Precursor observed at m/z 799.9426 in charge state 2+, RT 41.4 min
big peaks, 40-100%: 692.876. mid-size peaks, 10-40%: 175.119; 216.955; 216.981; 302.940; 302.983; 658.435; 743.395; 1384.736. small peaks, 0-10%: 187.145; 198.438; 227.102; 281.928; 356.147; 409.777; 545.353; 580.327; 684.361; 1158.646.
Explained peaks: 175.119 is y_1 | 545.353 is y_4 | 658.435 is y_5 | 1158.646 is y_9 | 1384.736 is y_11 | 692.876 is y_11^2+ | 743.395 is y_12^2+ | 684.361 is y_11-17^2+ | 187.145 is a_2 | 227.102 is internal PE | 356.147 is internal PEE
Call: LTPEEEEILNKKR
Estimated confidence: 99%
Modifications: none
Chemical formula: C69H119N19O24
Explained intensity: 67%
Backbone bonds with an ion: 6 of 12
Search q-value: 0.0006
Protein: Small ribosomal subunit protein eS8 (RPS8, P62241)
Position in protein: 129-141
Taxon: Homo sapiens
Precursor neutral mass: 1597.871 Da
Stretches of unproven order: P3-E4, E5-I8, N10-K12

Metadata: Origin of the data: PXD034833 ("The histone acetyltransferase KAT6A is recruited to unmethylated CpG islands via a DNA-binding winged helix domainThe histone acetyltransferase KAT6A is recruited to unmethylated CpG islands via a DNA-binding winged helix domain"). The sample was prepared from Homo sapiens. Recorded for this sample: strain: HEK293; material: cells; extract: FLAG immunoprecipitation. Enzymatic digestion was performed using trypsin. Spectra were acquired by HCD fragmentation; the instrument was Q Exactive HF.